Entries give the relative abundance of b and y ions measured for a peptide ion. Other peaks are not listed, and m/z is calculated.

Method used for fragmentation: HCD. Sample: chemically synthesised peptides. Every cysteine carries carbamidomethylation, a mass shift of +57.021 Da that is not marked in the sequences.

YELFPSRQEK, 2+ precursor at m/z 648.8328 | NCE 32
[147.1128, 7] <y1>
[276.1554, 1] <y2>
[293.1132, 91] <b2>
[372.7036, 15] <y6++>
[404.2140, 1] <y3>
[406.1973, 34] <b3>
[446.2378, 12] <y7++>
[502.7798, 10] <y8++>
[553.2657, 3] <b4>
[560.3151, 2] <y4>
[567.3011, 6] <y9++>
[647.3471, 5] <y5>
[744.3999, 100] <y6>
[891.4683, 32] <y7>
[893.4516, 1] <b7>
[1004.5524, 26] <y8>
[1021.5101, 1] <b8>
[1133.5950, 3] <y9>
[1150.5527, 4] <b9>

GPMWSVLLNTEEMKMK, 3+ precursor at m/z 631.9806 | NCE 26
[147.1128, 7] <y1>
[155.0815, 30] <b2>
[286.1220, 12] <b3>
[448.7144, 7] <y7++>
[472.2013, 14] <b4>
[505.7359, 11] <y8++>
[537.2888, 5] <y4>
[562.2780, 7] <y9++>
[618.8199, 15] <y10++>
[666.3314, 8] <y5>
[668.3542, 22] <y11++>
[711.8702, 100] <y12++>
[771.3858, 4] <b7>
[795.3739, 5] <y6>
[804.9099, 88] <y13++>
[870.4301, 71] <y14++>
[884.4698, 4] <b8>
[896.4216, 6] <y7>
[1010.4645, 14] <y8>
[1123.5486, 10] <y9>
[1335.7010, 4] <y11>
[1422.7332, 6] <y12>

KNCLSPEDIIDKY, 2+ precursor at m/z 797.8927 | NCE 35
[182.0812, 9] <y1>
[243.1452, 28] <b2>
[310.1761, 100] <y2>
[403.1758, 22] <b3>
[415.1973, 1] <b7++>
[425.2031, 68] <y3>
[472.7108, 7] <b8++>
[516.2599, 31] <b4>
[538.2871, 29] <y4>
[603.2919, 65] <b5>
[651.3712, 19] <y5>
[700.3447, 4] <b6>
[766.3981, 11] <y6>
[829.3873, 14] <b7>
[895.4407, 3] <y7>
[944.4142, 88] <b8>
[992.4935, 34] <y8>
[1057.4983, 47] <b9>
[1079.5255, 25] <y9>
[1170.5823, 21] <b10>
[1192.6096, 8] <y10>
[1285.6093, 19] <b11>
[1352.6403, 6] <y11>

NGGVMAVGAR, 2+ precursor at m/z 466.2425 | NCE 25
[172.0717, 27] <b2>
[175.1190, 2] <y1>
[229.0931, 52] <b3>
[246.1561, 2] <y2>
[302.6654, 4] <y6++>
[303.1775, 16] <y3>
[328.1616, 22] <b4>
[352.1996, 1] <y7++>
[380.7104, 1] <y8++>
[402.2459, 18] <y4>
[409.2211, 1] <y9++>
[459.2020, 1] <b5>
[473.2831, 37] <y5>
[530.2391, 1] <b6>
[604.3235, 100] <y6>
[629.3076, 1] <b7>
[703.3920, 15] <y7>
[760.4134, 16] <y8>
[817.4349, 7] <y9>